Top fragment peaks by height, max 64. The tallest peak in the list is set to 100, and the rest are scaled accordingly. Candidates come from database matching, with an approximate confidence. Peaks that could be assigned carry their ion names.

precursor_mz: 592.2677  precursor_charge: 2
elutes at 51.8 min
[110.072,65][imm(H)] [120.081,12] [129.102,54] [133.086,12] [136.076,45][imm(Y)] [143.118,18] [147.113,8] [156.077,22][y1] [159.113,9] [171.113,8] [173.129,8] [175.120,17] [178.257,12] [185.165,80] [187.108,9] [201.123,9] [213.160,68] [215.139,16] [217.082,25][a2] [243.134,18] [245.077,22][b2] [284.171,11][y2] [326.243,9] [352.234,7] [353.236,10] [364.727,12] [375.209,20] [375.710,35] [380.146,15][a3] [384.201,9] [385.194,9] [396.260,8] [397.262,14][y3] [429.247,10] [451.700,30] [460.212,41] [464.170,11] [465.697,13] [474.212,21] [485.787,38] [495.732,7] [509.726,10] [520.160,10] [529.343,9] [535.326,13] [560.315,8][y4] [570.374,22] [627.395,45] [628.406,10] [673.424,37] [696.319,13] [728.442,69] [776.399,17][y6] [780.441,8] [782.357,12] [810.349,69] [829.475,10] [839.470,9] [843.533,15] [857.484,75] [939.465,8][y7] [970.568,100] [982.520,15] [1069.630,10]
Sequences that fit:
1. DEYSEYLKH | very strong
Elemental formula: C53H74N12O19
Precursor error: +1.3 ppm
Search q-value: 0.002
Observed mass: 1182.521 Da

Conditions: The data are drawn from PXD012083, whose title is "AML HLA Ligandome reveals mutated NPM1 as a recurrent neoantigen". Origin (species): Homo sapiens. The sample: clinical group: acute myeloid leukemia; extract: HLA-bound peptides (immunoprecipitation). Enzyme field: none; sample not digested. The peptide ions were fragmented by HCD.